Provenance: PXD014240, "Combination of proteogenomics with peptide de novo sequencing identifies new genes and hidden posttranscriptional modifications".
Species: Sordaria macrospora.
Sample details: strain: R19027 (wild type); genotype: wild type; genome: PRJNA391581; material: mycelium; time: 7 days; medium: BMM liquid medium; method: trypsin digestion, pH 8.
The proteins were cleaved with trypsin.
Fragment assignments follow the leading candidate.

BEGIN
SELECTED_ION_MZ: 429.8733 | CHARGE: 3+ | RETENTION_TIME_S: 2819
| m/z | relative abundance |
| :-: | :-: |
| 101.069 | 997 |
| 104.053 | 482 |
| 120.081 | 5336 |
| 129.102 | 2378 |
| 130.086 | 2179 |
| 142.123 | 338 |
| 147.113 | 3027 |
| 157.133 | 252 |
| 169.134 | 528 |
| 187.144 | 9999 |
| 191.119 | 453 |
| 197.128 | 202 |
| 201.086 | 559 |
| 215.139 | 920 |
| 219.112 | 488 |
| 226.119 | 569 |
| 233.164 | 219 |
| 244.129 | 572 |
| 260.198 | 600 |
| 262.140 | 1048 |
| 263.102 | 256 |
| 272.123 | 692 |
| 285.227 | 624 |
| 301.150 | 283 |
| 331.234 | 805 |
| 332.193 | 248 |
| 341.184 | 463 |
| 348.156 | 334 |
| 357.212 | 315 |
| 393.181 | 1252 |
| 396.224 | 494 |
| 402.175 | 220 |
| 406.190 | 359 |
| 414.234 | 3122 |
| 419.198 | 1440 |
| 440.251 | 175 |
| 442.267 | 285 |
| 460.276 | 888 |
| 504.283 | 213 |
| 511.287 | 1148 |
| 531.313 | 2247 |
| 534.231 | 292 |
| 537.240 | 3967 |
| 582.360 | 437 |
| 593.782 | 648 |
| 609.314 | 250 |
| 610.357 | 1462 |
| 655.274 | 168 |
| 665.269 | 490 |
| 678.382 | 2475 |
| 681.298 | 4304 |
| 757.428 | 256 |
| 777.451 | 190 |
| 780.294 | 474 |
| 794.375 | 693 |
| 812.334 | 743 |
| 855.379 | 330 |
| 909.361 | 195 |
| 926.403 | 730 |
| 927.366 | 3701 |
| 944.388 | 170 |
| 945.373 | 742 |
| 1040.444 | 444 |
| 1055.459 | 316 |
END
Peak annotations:
y1 147.113
y2 262.140
y3 393.181
y5 655.274
y6(2+) 406.190
y7 926.403
y8(2+) 537.240
y9(2+) 593.782
b2 215.139
y1-18 129.102
y1-17 130.086
y2-18 244.129
y8-18 1055.459
b2-18 197.128
a2 187.144
int. FD 263.102
int. DRFD 534.231
immonium M 104.053
immonium F 120.081
Call: TLFDRFDMDK, very high
Modified residues: none; Molecular formula: C57H86N14O18S; Error: +1.2 ppm; Bonds covered: 8 of 9; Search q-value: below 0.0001; Protein: EF-hand domain-containing protein (SMACR_04280, A0A8S9A3X5); Taxon: Sordaria macrospora; Measured neutral mass: 1286.598 Da
Looks chimeric with: KDLGPVFAEALK (3+), giving y2 260.198, y3 331.234, b3 357.212, b4 414.234, y4 460.276, b5 511.287, y5 531.313, b6 610.357, y6 678.382, b7 757.428, y7 777.451